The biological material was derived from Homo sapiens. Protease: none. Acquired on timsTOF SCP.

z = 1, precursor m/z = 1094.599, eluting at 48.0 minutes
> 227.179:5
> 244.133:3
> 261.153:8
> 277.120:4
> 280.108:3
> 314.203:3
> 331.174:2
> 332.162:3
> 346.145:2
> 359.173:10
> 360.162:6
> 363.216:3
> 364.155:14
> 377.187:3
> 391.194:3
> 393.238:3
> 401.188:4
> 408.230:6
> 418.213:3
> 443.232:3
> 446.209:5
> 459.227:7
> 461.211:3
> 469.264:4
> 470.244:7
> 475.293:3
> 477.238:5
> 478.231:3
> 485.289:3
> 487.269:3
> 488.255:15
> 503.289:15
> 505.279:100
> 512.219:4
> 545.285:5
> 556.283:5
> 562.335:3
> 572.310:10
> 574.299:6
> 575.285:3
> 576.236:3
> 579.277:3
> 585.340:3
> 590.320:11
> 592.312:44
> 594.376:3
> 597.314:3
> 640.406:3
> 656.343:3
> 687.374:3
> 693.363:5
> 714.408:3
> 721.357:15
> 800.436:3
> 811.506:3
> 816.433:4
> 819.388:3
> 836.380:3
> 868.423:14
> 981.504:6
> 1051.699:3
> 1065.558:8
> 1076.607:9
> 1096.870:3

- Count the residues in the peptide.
  Peptide length = 9 residues.

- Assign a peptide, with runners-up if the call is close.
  {"IIFESPFNK": 0.99}

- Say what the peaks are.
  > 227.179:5 b(2)
> 244.133:3 ?
> 261.153:8 y(2)
> 277.120:4 internal FE
> 280.108:3 ?
> 314.203:3 ?
> 331.174:2 ?
> 332.162:3 internal SPF
> 346.145:2 internal FES-18
> 359.173:10 internal PFN
> 360.162:6 ?
> 363.216:3 ?
> 364.155:14 internal FES
> 377.187:3 ?
> 391.194:3 ?
> 393.238:3 ?
> 401.188:4 ?
> 408.230:6 y(3)
> 418.213:3 ?
> 443.232:3 ?
> 446.209:5 internal SPFN
> 459.227:7 ?
> 461.211:3 internal FESP
> 469.264:4 ?
> 470.244:7 ?
> 475.293:3 a(4)
> 477.238:5 internal IFES
> 478.231:3 ?
> 485.289:3 ?
> 487.269:3 y(4)-18
> 488.255:15 y(4)-17
> 503.289:15 b(4)
> 505.279:100 y(4)
> 512.219:4 ?
> 545.285:5 ?
> 556.283:5 ?
> 562.335:3 ?
> 572.310:10 b(5)-18
> 574.299:6 y(5)-18
> 575.285:3 y(5)-17
> 576.236:3 ?
> 579.277:3 ?
> 585.340:3 ?
> 590.320:11 b(5)
> 592.312:44 y(5)
> 594.376:3 ?
> 597.314:3 ?
> 640.406:3 ?
> 656.343:3 ?
> 687.374:3 b(6)
> 693.363:5 ?
> 714.408:3 ?
> 721.357:15 y(6)
> 800.436:3 ?
> 811.506:3 ?
> 816.433:4 b(7)-18
> 819.388:3 ?
> 836.380:3 ?
> 868.423:14 y(7)
> 981.504:6 y(8)
> 1051.699:3 ?
> 1065.558:8 ?
> 1076.607:9 ?
> 1096.870:3 ?

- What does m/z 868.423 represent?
  The peak at m/z 868.423 is y(7): the last 7 residues (FESPFNK), charge 1+.

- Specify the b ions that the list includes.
  b2, b4, b5 and b6.